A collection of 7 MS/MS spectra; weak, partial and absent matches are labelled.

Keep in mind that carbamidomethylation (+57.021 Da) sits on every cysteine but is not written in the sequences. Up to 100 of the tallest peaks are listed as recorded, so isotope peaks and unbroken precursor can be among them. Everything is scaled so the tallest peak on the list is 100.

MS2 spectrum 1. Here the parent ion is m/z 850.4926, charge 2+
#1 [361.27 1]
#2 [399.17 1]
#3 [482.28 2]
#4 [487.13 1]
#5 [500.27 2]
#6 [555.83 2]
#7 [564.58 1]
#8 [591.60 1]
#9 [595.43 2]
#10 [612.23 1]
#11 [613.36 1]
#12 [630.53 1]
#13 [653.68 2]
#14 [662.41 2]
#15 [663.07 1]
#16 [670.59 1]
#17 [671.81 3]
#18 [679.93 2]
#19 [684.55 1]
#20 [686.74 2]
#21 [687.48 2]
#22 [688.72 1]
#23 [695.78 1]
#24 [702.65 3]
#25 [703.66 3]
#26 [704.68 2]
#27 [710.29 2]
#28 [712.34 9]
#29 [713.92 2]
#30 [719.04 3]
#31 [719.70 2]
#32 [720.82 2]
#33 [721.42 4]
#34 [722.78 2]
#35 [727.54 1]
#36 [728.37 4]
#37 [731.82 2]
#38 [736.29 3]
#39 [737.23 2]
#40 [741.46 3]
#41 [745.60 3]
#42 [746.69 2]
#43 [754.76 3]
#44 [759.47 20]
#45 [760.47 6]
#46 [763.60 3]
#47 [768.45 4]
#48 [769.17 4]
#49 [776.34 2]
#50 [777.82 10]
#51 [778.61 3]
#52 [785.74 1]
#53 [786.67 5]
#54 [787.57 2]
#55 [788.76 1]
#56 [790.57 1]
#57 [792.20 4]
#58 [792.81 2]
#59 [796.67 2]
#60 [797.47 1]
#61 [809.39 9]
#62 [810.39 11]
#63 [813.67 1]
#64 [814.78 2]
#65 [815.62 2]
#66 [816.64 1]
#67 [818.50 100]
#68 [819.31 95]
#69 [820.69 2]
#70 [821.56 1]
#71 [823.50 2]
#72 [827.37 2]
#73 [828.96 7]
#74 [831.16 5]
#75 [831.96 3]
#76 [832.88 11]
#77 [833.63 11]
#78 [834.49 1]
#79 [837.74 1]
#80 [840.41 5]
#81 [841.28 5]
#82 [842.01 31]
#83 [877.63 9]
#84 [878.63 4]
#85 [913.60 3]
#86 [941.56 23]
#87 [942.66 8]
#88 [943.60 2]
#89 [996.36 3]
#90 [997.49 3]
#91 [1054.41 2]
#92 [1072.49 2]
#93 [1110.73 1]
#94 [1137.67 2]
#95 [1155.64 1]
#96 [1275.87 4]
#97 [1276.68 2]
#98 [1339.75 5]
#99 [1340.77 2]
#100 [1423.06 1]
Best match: RVPM(+15.99)KTLVPATETIK, 0.99
Molecular formula: C75H134N20O22S | Mass error: +0.2 ppm | Share of listed intensity explained: 17% | Species: Mus musculus | Observed mass: 1698.971 Da
Peak identities:
b(4)-H2O 482.28
b(6)-NH3 712.34
y(7)-H2O 741.46
y(7) 759.47
y(7) iso1 760.47
b(14)++ 777.82
y(8)-H2O 840.41
a(8) 913.60
b(8) 941.56
b(8) iso1 942.66
b(12) 1339.75
b(12) iso1 1340.77

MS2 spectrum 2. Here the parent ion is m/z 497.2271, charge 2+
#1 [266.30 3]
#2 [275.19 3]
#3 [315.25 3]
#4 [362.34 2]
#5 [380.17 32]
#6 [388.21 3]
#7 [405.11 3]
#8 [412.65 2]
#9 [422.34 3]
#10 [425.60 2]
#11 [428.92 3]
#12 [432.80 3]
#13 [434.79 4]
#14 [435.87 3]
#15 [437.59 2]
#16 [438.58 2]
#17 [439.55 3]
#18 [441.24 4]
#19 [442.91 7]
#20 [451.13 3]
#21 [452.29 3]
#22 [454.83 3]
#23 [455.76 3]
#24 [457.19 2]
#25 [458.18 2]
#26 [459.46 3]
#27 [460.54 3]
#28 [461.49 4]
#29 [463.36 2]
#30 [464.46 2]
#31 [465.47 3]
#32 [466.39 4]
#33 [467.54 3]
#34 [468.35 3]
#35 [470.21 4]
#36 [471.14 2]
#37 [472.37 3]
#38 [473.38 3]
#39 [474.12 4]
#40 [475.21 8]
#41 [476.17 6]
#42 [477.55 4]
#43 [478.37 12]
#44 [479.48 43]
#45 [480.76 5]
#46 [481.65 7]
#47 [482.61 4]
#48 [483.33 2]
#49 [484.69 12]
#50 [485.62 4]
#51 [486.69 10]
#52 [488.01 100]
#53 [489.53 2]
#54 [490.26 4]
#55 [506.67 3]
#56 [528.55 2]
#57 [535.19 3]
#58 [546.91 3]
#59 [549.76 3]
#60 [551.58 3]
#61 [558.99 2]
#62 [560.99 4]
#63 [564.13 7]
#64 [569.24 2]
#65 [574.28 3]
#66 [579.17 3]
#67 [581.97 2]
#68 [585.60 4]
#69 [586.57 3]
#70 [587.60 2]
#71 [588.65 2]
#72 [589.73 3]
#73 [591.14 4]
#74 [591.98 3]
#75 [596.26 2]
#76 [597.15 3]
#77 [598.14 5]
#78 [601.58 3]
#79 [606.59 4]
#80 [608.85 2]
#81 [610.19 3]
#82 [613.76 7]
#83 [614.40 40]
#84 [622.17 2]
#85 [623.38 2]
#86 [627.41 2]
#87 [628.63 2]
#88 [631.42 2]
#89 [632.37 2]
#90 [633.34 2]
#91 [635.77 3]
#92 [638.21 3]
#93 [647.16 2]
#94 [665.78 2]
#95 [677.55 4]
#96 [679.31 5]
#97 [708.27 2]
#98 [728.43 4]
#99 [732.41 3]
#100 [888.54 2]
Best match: SNLWLNCS, 0.80
Observed mass: 992.440 Da
Peak identities:
b(3) 315.25
y(3) 380.17
y(4)-H2O 475.21
p-H2O++ 488.01
b(5) 614.40
y(5) 679.31
b(6) 728.43

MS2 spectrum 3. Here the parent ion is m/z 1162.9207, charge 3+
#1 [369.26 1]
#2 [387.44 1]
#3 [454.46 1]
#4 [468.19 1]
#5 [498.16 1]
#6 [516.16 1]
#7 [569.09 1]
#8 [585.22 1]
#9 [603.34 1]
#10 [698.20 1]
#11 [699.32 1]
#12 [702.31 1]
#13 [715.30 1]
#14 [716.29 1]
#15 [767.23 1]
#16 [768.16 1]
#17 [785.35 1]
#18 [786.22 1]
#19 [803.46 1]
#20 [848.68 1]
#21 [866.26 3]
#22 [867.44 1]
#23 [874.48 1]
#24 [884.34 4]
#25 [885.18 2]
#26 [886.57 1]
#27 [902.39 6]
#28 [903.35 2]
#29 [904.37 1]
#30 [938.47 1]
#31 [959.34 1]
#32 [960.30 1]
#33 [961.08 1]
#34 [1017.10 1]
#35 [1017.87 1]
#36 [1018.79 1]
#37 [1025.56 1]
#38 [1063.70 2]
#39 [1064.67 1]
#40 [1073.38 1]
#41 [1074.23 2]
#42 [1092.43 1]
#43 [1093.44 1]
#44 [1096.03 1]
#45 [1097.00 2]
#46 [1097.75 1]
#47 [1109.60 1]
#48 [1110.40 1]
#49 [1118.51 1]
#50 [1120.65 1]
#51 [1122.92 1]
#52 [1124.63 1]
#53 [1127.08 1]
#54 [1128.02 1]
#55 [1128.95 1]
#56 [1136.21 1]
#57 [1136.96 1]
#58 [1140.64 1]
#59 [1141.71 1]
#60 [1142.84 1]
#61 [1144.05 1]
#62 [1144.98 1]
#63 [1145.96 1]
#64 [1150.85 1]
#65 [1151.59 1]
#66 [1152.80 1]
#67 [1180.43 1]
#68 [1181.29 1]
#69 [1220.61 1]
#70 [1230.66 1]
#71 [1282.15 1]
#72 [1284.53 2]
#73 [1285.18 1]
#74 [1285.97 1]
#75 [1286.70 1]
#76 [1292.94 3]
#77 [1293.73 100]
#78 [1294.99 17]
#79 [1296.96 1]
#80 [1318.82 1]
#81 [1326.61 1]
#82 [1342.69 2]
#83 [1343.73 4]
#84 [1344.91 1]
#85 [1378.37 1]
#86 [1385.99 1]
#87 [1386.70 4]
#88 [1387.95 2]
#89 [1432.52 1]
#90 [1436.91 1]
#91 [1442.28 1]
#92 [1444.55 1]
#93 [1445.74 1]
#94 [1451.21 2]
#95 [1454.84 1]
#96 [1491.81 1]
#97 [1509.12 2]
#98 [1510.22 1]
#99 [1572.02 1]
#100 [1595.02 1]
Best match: EAVGDDESVPENVLNFDDLTADALAALKVSQIK, 0.60
Observed mass: 3485.740 Da
Peak identities:
b(9)-H2O 884.34
b(9)-H2O iso1 885.18
b(9) 902.39
b(9) iso1 903.35
y(26)++ 1386.70

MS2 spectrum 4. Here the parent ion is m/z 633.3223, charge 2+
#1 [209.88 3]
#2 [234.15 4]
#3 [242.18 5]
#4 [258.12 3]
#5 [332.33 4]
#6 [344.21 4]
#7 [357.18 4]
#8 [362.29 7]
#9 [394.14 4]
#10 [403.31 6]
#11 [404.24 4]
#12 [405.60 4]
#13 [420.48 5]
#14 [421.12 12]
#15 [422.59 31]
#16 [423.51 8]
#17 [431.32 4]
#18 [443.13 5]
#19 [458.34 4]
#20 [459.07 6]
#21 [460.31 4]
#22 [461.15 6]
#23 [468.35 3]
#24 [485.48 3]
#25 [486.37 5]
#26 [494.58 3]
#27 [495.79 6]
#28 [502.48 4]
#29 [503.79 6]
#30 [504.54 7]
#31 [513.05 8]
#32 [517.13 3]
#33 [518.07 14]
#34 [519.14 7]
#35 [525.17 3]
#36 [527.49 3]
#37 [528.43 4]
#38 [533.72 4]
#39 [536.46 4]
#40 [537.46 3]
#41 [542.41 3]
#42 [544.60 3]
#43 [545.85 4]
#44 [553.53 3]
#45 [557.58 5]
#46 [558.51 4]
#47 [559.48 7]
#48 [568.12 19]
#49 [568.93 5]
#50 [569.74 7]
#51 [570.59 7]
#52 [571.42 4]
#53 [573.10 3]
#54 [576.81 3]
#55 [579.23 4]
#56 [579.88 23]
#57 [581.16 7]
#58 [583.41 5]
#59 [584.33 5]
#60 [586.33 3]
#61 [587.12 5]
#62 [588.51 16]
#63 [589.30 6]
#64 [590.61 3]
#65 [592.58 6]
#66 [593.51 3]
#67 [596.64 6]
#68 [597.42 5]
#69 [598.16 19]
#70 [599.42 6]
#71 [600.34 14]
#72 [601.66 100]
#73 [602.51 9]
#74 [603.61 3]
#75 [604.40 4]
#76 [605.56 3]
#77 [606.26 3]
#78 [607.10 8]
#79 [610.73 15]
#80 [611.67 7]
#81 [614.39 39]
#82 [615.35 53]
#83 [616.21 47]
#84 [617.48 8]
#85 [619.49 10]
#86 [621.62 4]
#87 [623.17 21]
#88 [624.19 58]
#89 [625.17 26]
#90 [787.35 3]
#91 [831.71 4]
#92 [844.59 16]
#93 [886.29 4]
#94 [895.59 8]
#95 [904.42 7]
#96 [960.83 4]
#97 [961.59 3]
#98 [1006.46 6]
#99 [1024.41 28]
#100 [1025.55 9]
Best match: LQEM(+15.99)ESAVKSK, 0.99
Molecular formula: C52H92N14O20S | Mass error: -2.6 ppm | Share of listed intensity explained: 17% | Species: Mus musculus | Observed mass: 1264.630 Da
Peak identities:
y(2) 234.15
b(2) 242.18
y(3) 362.29
y(9)++ 513.05
b(4) 518.07
y(6) 619.49
p-H2O++ 624.19
b(7)-H2O 787.35
b(8) 904.42
y(9)-H2O 1006.46
y(9) 1024.41
y(9) iso1 1025.55

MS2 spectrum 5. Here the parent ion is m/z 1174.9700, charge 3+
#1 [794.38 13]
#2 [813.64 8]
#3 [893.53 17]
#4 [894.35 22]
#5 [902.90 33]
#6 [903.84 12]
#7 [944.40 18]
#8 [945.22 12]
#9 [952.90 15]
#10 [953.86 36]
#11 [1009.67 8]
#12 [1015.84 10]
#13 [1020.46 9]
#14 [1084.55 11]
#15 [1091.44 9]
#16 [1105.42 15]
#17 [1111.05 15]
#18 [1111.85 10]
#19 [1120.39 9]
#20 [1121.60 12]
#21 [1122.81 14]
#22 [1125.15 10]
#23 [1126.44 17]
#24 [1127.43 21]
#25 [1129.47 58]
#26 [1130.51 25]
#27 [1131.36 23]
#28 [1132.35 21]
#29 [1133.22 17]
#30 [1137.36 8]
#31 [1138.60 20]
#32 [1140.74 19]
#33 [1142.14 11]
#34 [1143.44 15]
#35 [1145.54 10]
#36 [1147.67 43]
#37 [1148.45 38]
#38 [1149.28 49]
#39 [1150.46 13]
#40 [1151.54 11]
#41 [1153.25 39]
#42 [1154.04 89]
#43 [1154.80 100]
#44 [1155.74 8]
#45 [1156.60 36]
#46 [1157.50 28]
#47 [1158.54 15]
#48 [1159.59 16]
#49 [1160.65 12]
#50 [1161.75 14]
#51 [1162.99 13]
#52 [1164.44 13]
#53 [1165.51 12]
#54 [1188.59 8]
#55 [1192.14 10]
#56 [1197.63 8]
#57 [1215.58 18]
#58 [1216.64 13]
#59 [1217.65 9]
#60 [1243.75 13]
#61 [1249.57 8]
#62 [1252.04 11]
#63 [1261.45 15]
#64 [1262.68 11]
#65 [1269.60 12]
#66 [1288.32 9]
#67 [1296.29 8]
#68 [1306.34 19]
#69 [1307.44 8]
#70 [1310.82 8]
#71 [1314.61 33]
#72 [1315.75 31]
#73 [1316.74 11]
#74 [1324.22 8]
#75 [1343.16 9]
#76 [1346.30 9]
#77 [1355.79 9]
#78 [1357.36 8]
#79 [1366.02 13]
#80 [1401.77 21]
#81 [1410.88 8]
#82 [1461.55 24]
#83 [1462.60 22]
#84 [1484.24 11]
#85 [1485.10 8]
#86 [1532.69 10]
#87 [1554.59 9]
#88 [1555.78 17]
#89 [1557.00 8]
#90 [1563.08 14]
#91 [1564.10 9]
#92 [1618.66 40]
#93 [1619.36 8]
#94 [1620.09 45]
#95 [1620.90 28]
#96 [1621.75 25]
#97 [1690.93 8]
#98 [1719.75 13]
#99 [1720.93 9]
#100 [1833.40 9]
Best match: VFEGNRPTNSIVFTKLTPFILGALIAM(+15.99)YEHK, 0.99
Molecular formula: C164H256N40O44S | Mass error: +3.9 ppm | Share of listed intensity explained: 27% | Species: Mus musculus | Observed mass: 3521.888 Da
Peak identities:
y(6) 794.38
b(16)++ 902.90
b(17)++ 952.90
y(8) 1020.46
y(9) 1091.44
y(20)++ 1154.80
b(21)++ 1188.59
b(11)-H2O 1197.63
b(11) 1215.58
b(23)++ 1252.04
y(11) 1261.45
b(12) 1314.61
b(12) iso1 1315.75
y(25)++ 1410.88
b(13) 1461.55
b(13) iso1 1462.60
b(28)++ 1555.78
y(14) 1618.66
b(29)++ 1620.09
b(15) 1690.93
y(15) 1719.75
y(15) iso1 1720.93

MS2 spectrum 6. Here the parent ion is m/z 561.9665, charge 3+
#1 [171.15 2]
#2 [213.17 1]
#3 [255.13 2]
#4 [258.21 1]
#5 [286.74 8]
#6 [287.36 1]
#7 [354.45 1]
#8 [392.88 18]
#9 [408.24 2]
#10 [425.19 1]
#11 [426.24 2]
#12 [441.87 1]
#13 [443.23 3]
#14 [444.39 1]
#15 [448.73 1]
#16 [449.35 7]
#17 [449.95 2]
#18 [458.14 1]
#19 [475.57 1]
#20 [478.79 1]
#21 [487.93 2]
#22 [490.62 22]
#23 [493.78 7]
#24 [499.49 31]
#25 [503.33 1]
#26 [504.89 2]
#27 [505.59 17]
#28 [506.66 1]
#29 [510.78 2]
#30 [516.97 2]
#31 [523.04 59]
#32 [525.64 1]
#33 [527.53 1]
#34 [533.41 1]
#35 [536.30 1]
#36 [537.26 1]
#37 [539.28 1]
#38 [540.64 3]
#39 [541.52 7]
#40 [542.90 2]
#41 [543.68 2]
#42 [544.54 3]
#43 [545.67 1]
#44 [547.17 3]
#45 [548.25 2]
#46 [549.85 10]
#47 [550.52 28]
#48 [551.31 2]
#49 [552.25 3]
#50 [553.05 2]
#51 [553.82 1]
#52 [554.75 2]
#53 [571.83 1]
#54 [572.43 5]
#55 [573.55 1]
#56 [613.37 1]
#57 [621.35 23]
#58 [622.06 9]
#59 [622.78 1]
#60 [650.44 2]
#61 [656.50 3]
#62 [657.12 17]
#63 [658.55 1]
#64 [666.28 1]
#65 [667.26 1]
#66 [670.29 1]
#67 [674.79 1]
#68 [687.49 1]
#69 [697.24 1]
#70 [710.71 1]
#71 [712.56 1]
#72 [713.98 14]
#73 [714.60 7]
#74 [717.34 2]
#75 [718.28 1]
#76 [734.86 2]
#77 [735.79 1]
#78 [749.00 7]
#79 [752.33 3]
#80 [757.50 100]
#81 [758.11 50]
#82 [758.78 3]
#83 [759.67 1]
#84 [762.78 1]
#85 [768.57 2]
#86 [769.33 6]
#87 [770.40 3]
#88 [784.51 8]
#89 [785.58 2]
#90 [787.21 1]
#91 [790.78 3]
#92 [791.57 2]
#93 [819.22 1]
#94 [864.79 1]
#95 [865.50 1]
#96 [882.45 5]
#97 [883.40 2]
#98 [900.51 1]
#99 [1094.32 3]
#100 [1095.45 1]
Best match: GLSNACALLPDPARTK, 0.99
Molecular formula: C71H122N22O23S | Mass error: +0.2 ppm | Share of listed intensity explained: 47% | Species: Mus musculus | Observed mass: 1682.878 Da
Peak identities:
y(5)++ 286.74
y(7)++ 392.88
b(5)-NH3 426.24
b(5) 443.23
b(5) iso1 444.39
y(8)++ 449.35
b(10)++ 499.49
y(14)+++ or y(9)++ 505.59
y(10)++ 541.52
y(5) 572.43
y(5) iso1 573.55
y(11)++ 621.35
y(12)++ 657.12
y(13)++ 713.98
y(14)++ 757.50
y(7) 784.51
y(7) iso1 785.58
b(9)-H2O 882.45
b(9)-H2O iso1 883.40

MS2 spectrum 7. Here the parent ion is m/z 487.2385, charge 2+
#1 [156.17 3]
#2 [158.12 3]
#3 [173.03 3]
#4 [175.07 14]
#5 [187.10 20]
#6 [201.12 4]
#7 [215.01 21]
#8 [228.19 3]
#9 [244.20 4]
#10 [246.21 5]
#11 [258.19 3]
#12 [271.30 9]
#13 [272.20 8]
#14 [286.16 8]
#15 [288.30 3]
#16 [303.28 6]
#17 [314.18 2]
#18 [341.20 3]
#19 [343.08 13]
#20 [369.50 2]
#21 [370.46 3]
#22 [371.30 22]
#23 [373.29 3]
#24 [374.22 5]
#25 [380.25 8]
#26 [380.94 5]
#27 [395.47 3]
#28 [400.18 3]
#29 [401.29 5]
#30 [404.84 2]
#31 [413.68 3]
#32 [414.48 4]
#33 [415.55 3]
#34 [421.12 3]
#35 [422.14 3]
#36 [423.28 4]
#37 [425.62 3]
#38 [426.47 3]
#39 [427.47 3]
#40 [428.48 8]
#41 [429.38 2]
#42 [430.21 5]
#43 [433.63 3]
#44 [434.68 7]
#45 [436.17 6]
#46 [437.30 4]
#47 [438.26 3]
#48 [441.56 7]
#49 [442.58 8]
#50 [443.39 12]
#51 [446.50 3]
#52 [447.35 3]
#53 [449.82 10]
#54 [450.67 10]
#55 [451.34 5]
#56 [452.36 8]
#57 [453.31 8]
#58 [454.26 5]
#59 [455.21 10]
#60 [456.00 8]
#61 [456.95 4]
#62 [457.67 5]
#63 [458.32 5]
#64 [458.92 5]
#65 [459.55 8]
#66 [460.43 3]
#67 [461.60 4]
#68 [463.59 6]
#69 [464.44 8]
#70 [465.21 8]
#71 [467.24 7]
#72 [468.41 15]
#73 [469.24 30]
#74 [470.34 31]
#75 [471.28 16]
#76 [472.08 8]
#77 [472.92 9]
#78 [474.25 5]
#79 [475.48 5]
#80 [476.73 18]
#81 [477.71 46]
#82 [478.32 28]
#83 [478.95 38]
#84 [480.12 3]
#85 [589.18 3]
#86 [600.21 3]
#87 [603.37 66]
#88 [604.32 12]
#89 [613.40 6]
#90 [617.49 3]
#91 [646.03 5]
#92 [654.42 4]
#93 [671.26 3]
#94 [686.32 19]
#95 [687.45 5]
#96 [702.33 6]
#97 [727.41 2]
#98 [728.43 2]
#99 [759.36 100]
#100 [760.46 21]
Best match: AAGSSPEAGAR, 0.90
Molecular formula: C38H64N14O16 | Mass error: -0.0 ppm | Share of listed intensity explained: 6% | Species: Mus musculus | Observed mass: 972.462 Da
Peak identities:
y(1) 175.07
y(2) 246.21
y(3) 303.28
p-H2O++ 478.32
b(8) 671.26

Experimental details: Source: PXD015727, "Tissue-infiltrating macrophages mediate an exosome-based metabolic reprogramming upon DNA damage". The sample was taken from Mus musculus. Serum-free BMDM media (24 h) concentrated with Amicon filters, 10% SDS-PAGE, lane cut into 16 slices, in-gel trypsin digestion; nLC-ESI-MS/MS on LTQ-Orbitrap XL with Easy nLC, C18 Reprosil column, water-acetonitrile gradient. The enzyme used for digestion was trypsin. Expect fragment mass errors of up to 0.5 m/z.